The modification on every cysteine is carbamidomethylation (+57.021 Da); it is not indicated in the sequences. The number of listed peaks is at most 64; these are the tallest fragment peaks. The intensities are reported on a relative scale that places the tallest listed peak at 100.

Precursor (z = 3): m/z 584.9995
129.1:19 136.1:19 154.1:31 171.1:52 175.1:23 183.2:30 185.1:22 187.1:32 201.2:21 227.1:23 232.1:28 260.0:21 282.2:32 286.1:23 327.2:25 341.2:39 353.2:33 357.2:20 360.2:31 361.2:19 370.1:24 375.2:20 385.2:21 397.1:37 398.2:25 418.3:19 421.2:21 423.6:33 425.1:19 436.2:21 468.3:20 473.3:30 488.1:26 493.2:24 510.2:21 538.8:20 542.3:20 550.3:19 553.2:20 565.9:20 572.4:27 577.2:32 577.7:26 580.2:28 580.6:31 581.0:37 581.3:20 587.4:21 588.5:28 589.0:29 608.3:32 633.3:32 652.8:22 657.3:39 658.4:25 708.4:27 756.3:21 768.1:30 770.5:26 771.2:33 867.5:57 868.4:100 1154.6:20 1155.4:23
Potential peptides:
1. GDIVTIGETPLALIQGR 99%
Bonds covered: 10 of 16 | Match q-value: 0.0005 | From protein: F420-0:Gamma-glutamyl ligase (Tery_4381, Q10WK3) | Position in protein: 214-230 | Order not shown by the fragments: G1-I3, T5-I6, G7-T9, A12-L13
Peak assignments: {"175.1": "y1", "232.1": "y2", "286.1": "b3", "357.2": "a4", "360.2": "y3", "385.2": "b4", "468.3": "b5-H2O", "473.3": "y4", "577.7": "y11^2", "657.3": "y6", "770.5": "y7", "867.5": "y8", "868.4": "b9-H2O", "1154.6": "y11"}

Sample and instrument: Organism(s): Trichodesmium erythraeum IMS101. The sample: strain: IMS101. The digesting enzyme was trypsin. The experiment used Orbitrap Fusion as its mass spectrometer. The fragment scans are low resolution (about ±0.5 m/z).